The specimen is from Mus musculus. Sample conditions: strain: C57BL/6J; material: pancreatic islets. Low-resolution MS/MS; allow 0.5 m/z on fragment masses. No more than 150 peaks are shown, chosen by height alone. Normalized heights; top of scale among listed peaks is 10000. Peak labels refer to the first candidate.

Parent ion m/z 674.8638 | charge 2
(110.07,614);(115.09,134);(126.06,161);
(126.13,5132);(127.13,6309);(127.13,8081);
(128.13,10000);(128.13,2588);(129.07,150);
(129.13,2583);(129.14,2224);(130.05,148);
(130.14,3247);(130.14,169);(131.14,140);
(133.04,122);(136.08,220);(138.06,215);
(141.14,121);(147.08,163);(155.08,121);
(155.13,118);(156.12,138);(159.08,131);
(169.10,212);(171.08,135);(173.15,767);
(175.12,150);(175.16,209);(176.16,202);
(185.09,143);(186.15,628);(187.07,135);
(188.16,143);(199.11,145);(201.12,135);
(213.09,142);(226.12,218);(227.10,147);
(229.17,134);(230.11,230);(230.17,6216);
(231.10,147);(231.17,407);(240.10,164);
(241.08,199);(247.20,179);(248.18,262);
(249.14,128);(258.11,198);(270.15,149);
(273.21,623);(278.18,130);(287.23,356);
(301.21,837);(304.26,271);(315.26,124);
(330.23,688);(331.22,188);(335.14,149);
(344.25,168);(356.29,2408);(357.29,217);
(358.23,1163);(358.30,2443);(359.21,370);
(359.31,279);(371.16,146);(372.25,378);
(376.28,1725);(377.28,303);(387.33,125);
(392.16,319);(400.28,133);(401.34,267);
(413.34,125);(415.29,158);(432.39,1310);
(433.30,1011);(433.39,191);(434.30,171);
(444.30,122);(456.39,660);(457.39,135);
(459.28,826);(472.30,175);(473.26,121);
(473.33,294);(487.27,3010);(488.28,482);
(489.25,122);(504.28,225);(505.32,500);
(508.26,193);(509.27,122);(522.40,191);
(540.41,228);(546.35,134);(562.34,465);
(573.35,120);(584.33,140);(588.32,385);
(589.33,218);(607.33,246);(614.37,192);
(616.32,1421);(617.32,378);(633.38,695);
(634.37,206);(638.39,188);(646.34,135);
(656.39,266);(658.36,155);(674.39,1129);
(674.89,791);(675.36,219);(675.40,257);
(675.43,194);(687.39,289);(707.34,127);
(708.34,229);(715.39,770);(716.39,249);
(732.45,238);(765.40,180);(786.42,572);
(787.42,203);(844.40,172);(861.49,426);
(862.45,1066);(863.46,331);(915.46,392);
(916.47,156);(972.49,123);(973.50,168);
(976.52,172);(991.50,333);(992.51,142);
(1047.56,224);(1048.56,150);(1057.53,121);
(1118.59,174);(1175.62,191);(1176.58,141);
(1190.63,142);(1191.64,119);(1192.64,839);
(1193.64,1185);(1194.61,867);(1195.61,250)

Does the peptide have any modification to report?
Yes, specifically oxidation on M7.

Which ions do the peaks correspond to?
b2 = 230.17, b4 or y4 = 487.27, b3 = 358.30, b5 = 616.32, y7 or b7 = 862.45, a4 = 459.28, b6 = 715.39, a3 = 330.23, b8-H2O = 915.46, b3 13C = 359.21, y8 = 991.50, a6 = 687.39, y1 = 175.16, y8 13C = 992.51

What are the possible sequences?
KTQEEVM(+15.99)ALKR
Certainty: high